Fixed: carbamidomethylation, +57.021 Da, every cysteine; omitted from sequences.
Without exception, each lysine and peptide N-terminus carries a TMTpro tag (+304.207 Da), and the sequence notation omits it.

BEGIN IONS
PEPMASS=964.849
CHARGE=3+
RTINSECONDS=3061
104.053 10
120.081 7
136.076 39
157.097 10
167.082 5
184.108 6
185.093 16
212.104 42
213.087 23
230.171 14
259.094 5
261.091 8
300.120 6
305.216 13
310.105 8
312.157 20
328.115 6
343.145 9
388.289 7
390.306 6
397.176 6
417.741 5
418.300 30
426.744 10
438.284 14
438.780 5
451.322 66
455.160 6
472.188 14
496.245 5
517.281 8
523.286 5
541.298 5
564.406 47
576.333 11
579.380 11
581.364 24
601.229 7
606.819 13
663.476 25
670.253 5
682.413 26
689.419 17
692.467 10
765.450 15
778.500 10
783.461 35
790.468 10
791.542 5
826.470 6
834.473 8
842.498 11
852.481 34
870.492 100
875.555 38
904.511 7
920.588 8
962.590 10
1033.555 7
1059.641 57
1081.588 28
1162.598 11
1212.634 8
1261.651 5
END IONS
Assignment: LYTTSPNMEESYLPSPDVLK - very high
Mods: only the fixed ones; Chemical formula: C118[13C]14H208N24[15N]4O41S; Bonds covered: 14 of 19; Source protein: Inactive phospholipase C-like protein 2 (Plcl2, Q8K394); Location: 544-563
Fragment ions: 870.492 -> b5; 451.322 -> y1; 1059.641 -> y7; 564.406 -> y2; 212.104 -> PN internal; 136.076 -> imm. Y; 875.555 -> y5; 783.461 -> b4; 852.481 -> b5-H2O; 418.300 -> b1; 1081.588 -> b7; 682.413 -> b3; 663.476 -> y3; 581.364 -> b2; 213.087 -> PD internal; 312.157 -> PDV internal; 185.093 -> SP internal; 765.450 -> b4-H2O; 438.284 -> y5++; 472.188 -> PNME internal; 305.216 -> tag ion; 842.498 -> a5; 962.590 -> y6; 778.500 -> y4; 104.053 -> imm. M; 157.097 -> SP-CO internal; 343.145 -> PNM internal; 1212.634 -> b8; 261.091 -> ME internal; 601.229 -> PNMEE internal; 397.176 -> PSPD internal; 300.120 -> SPD internal; 390.306 -> a1; 184.108 -> PN-CO internal; 167.082 -> SP-H2O internal; 496.245 -> PSPDV internal; 259.094 -> EE internal
Probable co-eluting peptide: EAALTNEEVGADLEQVEVLQK [z=3] - 576.333 -> b3; 579.380 -> y2; 689.419 -> b4; 692.467 -> y3; 790.468 -> b5; 904.511 -> b6; 1033.555 -> b7; 1162.598 -> b8

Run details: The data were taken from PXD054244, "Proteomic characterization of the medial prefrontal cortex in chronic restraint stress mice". The sample material stems from Mus musculus. The proteins underwent trypsin digestion. For these measurements the instrument was Orbitrap Fusion Lumos.